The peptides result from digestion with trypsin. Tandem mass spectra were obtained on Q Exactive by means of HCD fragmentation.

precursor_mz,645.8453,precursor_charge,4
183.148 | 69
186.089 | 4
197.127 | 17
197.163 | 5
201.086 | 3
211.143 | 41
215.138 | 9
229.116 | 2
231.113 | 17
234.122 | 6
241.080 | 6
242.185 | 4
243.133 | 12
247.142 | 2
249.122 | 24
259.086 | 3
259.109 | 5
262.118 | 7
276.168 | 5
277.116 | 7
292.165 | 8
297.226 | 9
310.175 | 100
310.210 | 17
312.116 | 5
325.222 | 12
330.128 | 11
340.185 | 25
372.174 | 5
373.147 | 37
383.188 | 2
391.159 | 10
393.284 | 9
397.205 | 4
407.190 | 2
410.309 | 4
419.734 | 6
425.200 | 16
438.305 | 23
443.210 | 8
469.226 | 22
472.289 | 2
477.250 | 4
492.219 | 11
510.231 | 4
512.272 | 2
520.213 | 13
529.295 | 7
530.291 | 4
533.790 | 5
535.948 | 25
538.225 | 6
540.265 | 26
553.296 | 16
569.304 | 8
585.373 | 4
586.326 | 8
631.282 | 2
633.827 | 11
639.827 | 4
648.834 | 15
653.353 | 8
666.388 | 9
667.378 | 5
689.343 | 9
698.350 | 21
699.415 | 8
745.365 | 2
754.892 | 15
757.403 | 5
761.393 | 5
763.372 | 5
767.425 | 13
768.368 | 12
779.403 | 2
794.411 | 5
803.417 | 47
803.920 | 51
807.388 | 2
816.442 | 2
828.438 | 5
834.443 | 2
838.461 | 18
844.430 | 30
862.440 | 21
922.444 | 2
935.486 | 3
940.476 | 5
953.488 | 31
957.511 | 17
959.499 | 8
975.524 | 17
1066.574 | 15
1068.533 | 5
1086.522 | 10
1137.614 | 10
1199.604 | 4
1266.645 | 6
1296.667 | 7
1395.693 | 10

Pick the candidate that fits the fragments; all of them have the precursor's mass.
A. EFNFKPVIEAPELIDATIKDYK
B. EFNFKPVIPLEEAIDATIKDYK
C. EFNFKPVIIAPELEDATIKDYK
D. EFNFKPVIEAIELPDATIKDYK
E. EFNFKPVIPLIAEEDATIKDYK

Candidate B.

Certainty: near certain, 99%
Explained peaks: {"183.15": "internal-IP-CO", "197.13": "internal-PV", "201.09": "internal-EA", "211.14": "internal-IP", "215.14": "internal-TI", "229.12": "internal-ID", "234.12": "internal-FN-CO", "242.19": "internal-IK", "243.13": "internal-LE", "249.12": "a2", "259.11": "b2-H2O", "262.12": "internal-FN", "276.17": "internal-FK", "277.12": "b2", "292.17": "y2-H2O", "310.18": "y2", "310.21": "internal-PVI", "312.12": "internal-EEA-H2O", "325.22": "internal-KPV", "330.13": "internal-EEA", "340.19": "internal-PLE", "372.17": "internal-LEE", "373.15": "b3-H2O", "391.16": "b3", "407.19": "y3-H2O", "419.73": "y7++", "425.20": "y3", "438.31": "internal-KPVI", "443.21": "internal-LEEA", "469.23": "internal-PLEE", "472.29": "internal-FKPV", "477.25": "y8++", "510.23": "a4", "520.21": "b4-H2O", "533.79": "y9++", "535.95": "y14+++", "538.23": "b4", "540.27": "internal-PLEEA", "553.30": "y4", "569.30": "y10++", "633.83": "y11++", "689.34": "y12-H2O++", "698.35": "y12++", "745.37": "b6-H2O", "754.89": "y13++", "763.37": "b6", "767.43": "y6", "794.41": "y14-H2O++", "803.42": "y14++", "803.92": "y14++ 13C", "834.44": "a7", "838.46": "y7", "844.43": "b7-H2O", "862.44": "b7", "935.49": "y8-H2O", "953.49": "y8", "957.51": "b8-H2O", "975.52": "b8", "1066.57": "y9", "1137.61": "y10", "1266.65": "y11", "1395.69": "y12"}